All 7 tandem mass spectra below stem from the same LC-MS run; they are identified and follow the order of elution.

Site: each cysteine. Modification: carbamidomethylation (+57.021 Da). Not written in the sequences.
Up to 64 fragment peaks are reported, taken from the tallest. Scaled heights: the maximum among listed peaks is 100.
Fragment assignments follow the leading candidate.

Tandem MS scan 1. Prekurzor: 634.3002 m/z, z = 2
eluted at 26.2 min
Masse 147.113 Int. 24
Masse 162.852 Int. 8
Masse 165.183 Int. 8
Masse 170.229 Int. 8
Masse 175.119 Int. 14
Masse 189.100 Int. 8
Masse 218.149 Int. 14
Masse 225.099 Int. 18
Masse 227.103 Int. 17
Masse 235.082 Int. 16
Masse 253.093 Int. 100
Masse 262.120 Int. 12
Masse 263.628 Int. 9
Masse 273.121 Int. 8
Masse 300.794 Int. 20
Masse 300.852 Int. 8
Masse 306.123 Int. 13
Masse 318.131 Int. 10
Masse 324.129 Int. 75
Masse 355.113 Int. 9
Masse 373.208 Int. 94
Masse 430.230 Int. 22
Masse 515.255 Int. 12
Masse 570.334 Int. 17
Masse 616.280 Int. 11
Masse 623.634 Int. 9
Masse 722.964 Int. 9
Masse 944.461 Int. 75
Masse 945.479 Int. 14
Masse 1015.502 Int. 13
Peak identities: y1 at 147.113 | y2 at 218.149 | a2 at 225.099 | b2-H2O at 235.082 | b2 at 253.093 | b3-H2O at 306.123 | b3 at 324.129 | y4 at 430.230 | y10 at 944.461 | y11 at 1015.502
Candidate: DHAPGATSTPDAK (confidence 90%)
Intensity explained: 55%; Protein: GPRIN family member 3 (Gprin3, A0ABK0LZG4); Location: 591-603; Taxon: Rattus norvegicus; Residues whose order the peaks leave open: D1-H2, P4-T9, P10-D11

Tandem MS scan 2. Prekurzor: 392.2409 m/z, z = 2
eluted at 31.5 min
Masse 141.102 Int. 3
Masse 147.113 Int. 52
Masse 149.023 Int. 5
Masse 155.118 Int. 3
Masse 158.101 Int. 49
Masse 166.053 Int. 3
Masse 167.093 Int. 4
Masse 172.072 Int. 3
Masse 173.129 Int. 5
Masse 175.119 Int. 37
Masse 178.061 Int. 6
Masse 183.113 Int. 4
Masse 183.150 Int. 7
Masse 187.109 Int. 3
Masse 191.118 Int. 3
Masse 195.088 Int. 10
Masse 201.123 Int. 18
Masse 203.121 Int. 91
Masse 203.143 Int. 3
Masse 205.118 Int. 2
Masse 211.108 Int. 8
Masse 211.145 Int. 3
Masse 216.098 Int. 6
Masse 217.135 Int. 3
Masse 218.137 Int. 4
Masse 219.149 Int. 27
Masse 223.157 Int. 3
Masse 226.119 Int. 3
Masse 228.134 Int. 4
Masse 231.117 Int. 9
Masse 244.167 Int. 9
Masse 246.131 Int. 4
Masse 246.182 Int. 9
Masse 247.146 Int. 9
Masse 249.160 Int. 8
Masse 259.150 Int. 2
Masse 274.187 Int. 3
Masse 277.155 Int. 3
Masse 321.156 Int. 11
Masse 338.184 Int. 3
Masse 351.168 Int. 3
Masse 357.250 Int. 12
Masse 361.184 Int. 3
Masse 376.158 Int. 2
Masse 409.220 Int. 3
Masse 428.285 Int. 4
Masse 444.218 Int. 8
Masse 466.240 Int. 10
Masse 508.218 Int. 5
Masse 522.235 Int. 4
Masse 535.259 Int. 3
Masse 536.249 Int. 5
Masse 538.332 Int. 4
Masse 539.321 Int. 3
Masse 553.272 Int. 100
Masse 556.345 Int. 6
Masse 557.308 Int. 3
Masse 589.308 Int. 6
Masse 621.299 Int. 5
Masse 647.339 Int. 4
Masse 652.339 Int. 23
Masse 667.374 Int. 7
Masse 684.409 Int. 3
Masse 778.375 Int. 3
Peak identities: y1 at 147.113 | b2-NH3 at 211.108 | b2 at 228.134 | b3-H2O at 338.184 | y3 at 357.250 | b4-H2O at 409.220 | y4 at 428.285 | y5-NH3 at 539.321 | y5 at 556.345 | y6-NH3 at 667.374 | y6 at 684.409
Candidate: VQQAPIK (confidence 98%)
Intensity explained: 16%; Protein: Guanidinoacetate N-methyltransferase (Gamt, P10868); Location: 78-84; Taxon: Rattus norvegicus; Residues whose order the peaks leave open: P5-I6

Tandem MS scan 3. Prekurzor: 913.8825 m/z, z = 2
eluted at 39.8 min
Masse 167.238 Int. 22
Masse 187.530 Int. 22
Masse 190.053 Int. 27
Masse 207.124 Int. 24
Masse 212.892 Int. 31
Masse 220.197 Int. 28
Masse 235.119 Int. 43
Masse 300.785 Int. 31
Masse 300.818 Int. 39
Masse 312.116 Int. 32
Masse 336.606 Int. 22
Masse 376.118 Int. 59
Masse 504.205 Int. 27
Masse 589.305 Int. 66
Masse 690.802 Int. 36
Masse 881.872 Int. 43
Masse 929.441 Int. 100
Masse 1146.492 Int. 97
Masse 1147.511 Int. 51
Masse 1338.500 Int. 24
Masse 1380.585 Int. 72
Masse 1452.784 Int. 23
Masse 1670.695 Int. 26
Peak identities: b1 at 190.053 | internal PH-CO at 207.124 | internal PH at 235.119 | b3-CH4SO at 312.116 | b3 at 376.118 | y6 at 589.305 | y14^2 at 690.802 | y10 at 929.441 | y12 at 1146.492 | y14 at 1380.585
Candidate: (ac)-M(ox)EGAPHGCPGADSAQAGR (confidence 90%)
Intensity explained: 59%; Protein: Cytosolic Fe-S cluster assembly factor NUBP1 (Nubp1, Q5I0L4); Location: 1-18; Taxon: Rattus norvegicus; Residues whose order the peaks leave open: E2-G3, P5-H6, G7-C8, P9-D12, S13-R18

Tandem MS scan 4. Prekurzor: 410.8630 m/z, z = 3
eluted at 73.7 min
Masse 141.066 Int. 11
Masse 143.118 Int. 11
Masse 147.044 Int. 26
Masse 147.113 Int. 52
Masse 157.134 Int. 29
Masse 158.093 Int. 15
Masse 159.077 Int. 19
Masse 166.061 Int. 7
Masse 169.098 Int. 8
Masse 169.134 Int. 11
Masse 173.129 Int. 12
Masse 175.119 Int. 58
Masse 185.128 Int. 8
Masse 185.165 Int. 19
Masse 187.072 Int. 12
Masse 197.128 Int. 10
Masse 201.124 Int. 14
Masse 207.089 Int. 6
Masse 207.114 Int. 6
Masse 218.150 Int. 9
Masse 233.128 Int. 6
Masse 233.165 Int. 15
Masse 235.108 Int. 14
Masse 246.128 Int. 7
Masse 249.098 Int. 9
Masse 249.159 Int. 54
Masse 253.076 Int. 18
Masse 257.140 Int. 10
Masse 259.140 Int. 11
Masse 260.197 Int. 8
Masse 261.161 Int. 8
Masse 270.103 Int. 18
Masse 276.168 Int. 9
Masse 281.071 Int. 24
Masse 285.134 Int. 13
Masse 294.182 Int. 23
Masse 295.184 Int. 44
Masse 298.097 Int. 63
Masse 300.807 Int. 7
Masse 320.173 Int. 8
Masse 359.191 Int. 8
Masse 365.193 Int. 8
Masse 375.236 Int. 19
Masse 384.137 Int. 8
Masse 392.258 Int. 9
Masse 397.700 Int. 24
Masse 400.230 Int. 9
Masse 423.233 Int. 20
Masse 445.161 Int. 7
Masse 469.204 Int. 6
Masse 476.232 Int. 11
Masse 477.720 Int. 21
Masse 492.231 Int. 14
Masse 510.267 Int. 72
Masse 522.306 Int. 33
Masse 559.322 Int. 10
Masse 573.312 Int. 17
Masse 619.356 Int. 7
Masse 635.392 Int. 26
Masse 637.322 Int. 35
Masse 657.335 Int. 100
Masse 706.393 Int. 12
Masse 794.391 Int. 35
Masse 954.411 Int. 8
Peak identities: y1-NH3 at 158.093 | y1 at 175.119 | a2 at 249.159 | b2-H2O at 259.140 | y2 at 276.168 | y6^2 at 397.700 | y3 at 423.233 | b7-H2O^2 at 469.204 | y7^2 at 477.720 | y4 at 510.267 | y5 at 657.335 | y6 at 794.391 | y7 at 954.411
Candidate: YICHFSFTR (confidence 99%)
Intensity explained: 35%; Protein: UDP-glucuronosyltransferase 1A5 (Ugt1a5, Q64638); Location: 219-227; Taxon: Rattus norvegicus; Residues whose order the peaks leave open: Y1-I2

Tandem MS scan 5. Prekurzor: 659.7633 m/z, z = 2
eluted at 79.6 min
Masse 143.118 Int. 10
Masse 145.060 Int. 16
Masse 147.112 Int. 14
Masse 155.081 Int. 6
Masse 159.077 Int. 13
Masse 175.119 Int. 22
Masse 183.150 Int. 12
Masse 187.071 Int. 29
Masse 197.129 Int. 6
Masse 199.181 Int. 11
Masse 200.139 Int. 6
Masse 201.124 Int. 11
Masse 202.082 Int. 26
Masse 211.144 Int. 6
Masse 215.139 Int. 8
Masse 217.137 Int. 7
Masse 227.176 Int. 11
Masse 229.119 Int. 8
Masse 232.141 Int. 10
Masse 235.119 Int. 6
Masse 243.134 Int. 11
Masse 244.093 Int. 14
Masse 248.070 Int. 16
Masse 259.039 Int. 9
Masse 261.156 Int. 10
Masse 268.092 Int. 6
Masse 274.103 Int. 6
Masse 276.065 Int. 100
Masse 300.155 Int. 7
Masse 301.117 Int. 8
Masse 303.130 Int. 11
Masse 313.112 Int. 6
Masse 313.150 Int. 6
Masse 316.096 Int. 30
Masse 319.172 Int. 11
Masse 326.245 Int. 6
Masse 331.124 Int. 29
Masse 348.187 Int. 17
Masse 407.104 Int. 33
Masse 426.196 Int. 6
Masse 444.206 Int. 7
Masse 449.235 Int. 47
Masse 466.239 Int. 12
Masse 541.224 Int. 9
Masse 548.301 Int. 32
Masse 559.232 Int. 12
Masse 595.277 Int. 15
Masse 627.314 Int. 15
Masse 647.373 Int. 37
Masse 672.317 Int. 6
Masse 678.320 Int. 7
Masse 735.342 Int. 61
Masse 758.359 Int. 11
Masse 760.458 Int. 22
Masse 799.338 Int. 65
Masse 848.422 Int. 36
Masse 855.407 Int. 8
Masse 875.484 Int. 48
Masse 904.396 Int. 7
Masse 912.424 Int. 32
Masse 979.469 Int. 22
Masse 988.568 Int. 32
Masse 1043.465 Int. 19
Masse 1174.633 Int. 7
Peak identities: y1 at 175.119 | y2 at 232.141 | a2 at 248.070 | b2 at 276.065 | y3 at 319.172 | b3 at 407.104 | y4 at 466.239 | y5 at 595.277 | y6-CH4SO at 678.320 | y7-CH4SO at 735.342 | y7 at 799.338 | y8-CH4SO at 848.422 | y8 at 912.424 | y9-CH4SO at 979.469 | y9 at 1043.465
Candidate: DCMLGM(ox)EFSGR (confidence 99%)
Intensity explained: 40%; Protein: Fatty acid synthase (Fasn, P12785); Location: 1590-1600; Taxon: Rattus norvegicus; Residues whose order the peaks leave open: D1-C2, G5-M6
Likely co-fragmented peptide: SGGELDIVVTSNK (2+, m/z 659.85): b2 at 145.060 | y1 at 147.112 | b3 at 202.082 | y2 at 261.156 | b4 at 331.124 | y3 at 348.187 | b5 at 444.206 | y4 at 449.235 | y5 at 548.301 | b6 at 559.232 | y6 at 647.373 | b7 at 672.317 | y7 at 760.458 | y8 at 875.484 | y9 at 988.568 | y11 at 1174.633

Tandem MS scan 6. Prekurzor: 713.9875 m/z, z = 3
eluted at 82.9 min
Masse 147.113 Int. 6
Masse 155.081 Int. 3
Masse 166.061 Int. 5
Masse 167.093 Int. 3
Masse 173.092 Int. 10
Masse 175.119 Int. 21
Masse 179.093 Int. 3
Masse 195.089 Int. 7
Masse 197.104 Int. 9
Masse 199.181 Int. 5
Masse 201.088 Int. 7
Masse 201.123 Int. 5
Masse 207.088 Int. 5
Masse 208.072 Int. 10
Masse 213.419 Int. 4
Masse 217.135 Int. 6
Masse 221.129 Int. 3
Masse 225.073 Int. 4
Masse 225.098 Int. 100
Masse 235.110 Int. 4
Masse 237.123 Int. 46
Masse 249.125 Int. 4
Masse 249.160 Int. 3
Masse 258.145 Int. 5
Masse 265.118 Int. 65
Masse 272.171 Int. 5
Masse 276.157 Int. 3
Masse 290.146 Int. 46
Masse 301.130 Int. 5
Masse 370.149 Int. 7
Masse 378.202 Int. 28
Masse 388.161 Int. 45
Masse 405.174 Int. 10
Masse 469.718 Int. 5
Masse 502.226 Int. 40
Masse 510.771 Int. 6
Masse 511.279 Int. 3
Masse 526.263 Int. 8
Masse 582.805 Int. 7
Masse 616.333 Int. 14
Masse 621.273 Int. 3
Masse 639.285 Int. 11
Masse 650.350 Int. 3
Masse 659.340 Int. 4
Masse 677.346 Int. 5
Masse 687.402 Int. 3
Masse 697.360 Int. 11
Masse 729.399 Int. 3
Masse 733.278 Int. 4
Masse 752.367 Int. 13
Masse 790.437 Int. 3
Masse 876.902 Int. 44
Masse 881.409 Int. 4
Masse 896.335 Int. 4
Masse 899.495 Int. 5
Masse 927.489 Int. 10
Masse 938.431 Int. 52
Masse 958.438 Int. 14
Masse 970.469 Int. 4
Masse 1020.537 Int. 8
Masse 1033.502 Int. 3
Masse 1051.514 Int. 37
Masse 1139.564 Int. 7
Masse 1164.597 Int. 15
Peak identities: y1 at 175.119 | a2 at 197.104 | b2-H2O at 207.088 | b2 at 225.098 | y2 at 272.171 | b3-H2O at 370.149 | b3 at 388.161 | y8^2 at 510.771 | y5-NH3 at 687.402 | y14^2 at 876.902 | y15^2 at 958.438 | y8 at 1020.537
Candidate: SHYPFEDEDGCVIYRPR (confidence 90%)
Intensity explained: 32%; Protein: C3 and PZP-like, alpha-2-macroglobulin domain containing 8 (Mug6, A0A8I6AG69); Location: 626-642; Taxon: Rattus norvegicus; Residues whose order the peaks leave open: S1-H2, P4-D9, G10-R15
Likely co-fragmented peptide: TYIIGELHPDDR (2+, m/z 714.86): b2 at 265.118 | y2 at 290.146 | b3 at 378.202 | y3 at 405.174 | y4 at 502.226 | y5 at 639.285 | b6 at 677.346 | y6 at 752.367 | b7 at 790.437 | y7 at 881.409 | b8 at 927.489 | y8 at 938.431 | y9 at 1051.514 | b10 at 1139.564 | y10 at 1164.597

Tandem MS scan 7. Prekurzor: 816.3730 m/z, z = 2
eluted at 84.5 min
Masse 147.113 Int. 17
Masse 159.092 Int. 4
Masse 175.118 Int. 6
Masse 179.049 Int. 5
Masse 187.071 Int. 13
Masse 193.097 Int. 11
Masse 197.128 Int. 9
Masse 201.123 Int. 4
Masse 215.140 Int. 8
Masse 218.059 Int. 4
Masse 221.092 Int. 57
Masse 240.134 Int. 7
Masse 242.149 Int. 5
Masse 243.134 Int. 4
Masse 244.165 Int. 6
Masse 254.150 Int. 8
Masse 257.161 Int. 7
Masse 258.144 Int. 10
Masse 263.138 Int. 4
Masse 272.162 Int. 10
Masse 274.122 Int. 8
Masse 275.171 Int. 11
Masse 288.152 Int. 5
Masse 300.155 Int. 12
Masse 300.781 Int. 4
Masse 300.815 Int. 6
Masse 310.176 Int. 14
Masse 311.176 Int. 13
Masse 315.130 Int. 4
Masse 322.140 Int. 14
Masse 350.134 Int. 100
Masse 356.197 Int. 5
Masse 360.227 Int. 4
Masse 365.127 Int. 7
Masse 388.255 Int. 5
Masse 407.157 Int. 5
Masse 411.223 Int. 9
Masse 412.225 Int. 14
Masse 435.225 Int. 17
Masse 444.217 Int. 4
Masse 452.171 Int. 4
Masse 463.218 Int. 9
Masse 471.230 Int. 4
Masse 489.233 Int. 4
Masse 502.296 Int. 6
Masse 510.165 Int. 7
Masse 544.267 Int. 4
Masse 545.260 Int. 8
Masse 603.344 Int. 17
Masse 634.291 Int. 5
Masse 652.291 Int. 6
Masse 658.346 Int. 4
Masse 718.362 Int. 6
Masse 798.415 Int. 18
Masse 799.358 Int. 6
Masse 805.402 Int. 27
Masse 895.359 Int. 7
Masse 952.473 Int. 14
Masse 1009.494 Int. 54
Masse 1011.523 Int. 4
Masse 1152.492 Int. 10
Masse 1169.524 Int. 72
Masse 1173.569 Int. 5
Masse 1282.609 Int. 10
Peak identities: y1 at 147.113 | internal GE at 187.071 | a2 at 193.097 | internal EI-CO at 215.140 | internal CG at 218.059 | b2 at 221.092 | internal LQ at 242.149 | internal EI at 243.134 | y2-H2O at 257.161 | y2-NH3 at 258.144 | internal IC at 274.122 | y2 at 275.171 | internal GEI at 300.155 | a3 at 322.140 | b3 at 350.134 | internal CGF at 365.127 | y3 at 388.255 | internal GFSD at 407.157 | a4 at 435.225 | b4 at 463.218 | y4 at 502.296 | y5 at 603.344 | y7 at 805.402 | y8 at 952.473 | y9 at 1009.494 | y10-NH3 at 1152.492 | y10 at 1169.524 | y11 at 1282.609
Candidate: YGEICGFSDTNLQK (confidence 99%)
Intensity explained: 69%; Protein: NLR family member X1 (Nlrx1, Q5FVQ8); Location: 304-317; Taxon: Rattus norvegicus; Residues whose order the peaks leave open: Y1-G2, S8-D9

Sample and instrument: Taxon: Rattus norvegicus. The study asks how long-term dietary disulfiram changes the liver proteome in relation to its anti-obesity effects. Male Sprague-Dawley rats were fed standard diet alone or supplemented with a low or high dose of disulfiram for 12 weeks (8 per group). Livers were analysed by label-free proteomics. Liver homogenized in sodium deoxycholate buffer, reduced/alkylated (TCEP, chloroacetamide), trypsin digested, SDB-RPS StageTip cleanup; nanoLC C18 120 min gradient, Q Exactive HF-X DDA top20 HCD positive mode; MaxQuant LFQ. The sample: strain: Sprague-Dawley; material: liver; treatment: none (standard diet alone); dose: 0 mg/kg body weight; medium: standard diet; time: 12 weeks. enzyme=trypsin. Method used for fragmentation: HCD.